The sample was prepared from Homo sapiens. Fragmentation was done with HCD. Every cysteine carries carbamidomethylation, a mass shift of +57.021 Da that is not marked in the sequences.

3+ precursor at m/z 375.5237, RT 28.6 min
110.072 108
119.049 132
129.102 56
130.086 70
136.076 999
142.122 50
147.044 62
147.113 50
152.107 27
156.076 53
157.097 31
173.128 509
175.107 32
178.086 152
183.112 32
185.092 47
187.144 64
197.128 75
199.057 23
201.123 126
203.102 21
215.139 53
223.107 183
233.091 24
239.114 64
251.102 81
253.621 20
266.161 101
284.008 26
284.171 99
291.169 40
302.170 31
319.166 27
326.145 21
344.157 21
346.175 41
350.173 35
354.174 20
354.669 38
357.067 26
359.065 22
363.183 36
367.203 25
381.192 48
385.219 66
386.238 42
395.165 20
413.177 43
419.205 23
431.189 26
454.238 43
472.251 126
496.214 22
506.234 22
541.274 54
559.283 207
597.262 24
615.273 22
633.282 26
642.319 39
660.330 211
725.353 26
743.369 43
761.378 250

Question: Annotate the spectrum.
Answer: 147.11 y1 +K, 284.17 y2 +H, 385.22 y3 +T, 472.25 y4 +S, 559.28 y5 +S, 660.33 y6 +T, 761.38 y7 +T, 381.19 y7^2, 251.10 b2 +YS, 129.10 y1-18, 130.09 y1-17, 266.16 y2-18, 454.24 y4-18, 541.27 y5-18, 642.32 y6-18, 743.37 y7-18, 233.09 b2-18, 346.18 b3-18, 223.11 a2, 173.13 int(SL-28), 175.11 int(TT-28), 183.11 int(SL-18), 185.09 int(TT-18), 187.14 int(LT-28), 197.13 int(LT-18), 201.12 int(SL), 203.10 int(TT), 215.14 int(LT), 239.11 int(TH), 302.17 int(SLT), 326.15 int(STH), 413.18 int(SSTH), 110.07 Imm-H, 136.08 Imm-Y

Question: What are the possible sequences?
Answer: YSLTTSSTHK (99%)

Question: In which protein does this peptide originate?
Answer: Ras-related protein Rab-40A (RAB40A, Q8WXH6), residues 241 to 250; the same sequence is also encoded elsewhere (other genes: 2).

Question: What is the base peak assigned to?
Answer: That peak, m/z 136.076, is Imm-Y: the immonium ion of tyrosine.